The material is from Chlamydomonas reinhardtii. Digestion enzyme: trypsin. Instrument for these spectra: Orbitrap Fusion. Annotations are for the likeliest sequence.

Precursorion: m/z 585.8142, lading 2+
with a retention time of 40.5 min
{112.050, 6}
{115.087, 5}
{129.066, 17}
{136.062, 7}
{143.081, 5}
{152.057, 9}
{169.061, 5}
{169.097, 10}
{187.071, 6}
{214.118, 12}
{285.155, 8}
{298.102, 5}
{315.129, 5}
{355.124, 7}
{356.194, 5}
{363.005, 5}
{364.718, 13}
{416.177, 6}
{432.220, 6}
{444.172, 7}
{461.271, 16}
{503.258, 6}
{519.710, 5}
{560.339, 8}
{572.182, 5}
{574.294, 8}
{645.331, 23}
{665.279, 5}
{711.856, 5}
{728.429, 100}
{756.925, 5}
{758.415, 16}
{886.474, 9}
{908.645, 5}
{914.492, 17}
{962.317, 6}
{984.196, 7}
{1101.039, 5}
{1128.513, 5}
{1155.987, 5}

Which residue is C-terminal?
Arginine (R)

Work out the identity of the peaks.
115.09 = a2, 143.08 = b2, 214.12 = b3, 285.16 = b4, 432.22 = y4, 503.26 = y5, 574.29 = y6, 645.33 = y7, 758.42 = y8, 886.47 = y9

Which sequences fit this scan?
AAAAQLAAAGAER (99%)

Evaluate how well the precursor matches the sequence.
The m/z should be 585.8149 in theory, so the error is -1.2 ppm.